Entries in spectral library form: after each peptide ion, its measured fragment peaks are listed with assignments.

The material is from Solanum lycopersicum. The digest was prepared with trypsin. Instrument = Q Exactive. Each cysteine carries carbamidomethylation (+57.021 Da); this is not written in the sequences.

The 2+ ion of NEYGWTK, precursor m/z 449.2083
110.07, 7.4
120.08, 23.6
127.09, 14.9
129.10, 76.4 y1-H2O
130.07, 20.6
130.09, 36.3 y1-NH3
136.08, 77.4 Y immonium
146.06, 13.1
147.11, 53.4 y1
155.08, 17.5
157.06, 13.2
159.09, 67.7 W immonium
169.13, 6.0
171.08, 18.8
175.12, 9.9
181.06, 13.7
185.06, 15.2
186.12, 4.1
197.13, 6.5
198.09, 6.5
199.07, 27.5
201.12, 6.4
212.14, 5.0
216.10, 43.7 a2
222.10, 13.2
226.08, 22.3 b2-H2O
226.12, 7.0
227.07, 5.3 b2-NH3
230.15, 30.7 y2-H2O
235.11, 5.0
244.09, 4.4
244.11, 17.9 int GW
244.17, 7.6
248.16, 92.5 y2
267.12, 40.6
285.09, 18.9
303.10, 16.5
327.10, 20.1
332.66, 7.5
341.19, 4.1
344.12, 5.8
345.11, 6.5
345.16, 4.6 int GWT
359.20, 13.8
361.03, 6.5
363.03, 12.9
373.10, 21.3
407.17, 7.8 int YGW
432.18, 6.5
434.24, 16.6 y3
489.30, 5.8
490.21, 4.6
491.26, 100.0 y4
508.22, 5.7 int YGWT
573.34, 15.9
604.33, 16.1
636.31, 4.6 y5-H2O
654.32, 56.7 y5
672.40, 4.2
684.37, 5.1
701.40, 7.3
765.35, 4.3 y6-H2O
767.40, 20.1
783.37, 4.8 y6
Conf.: very strong, 99%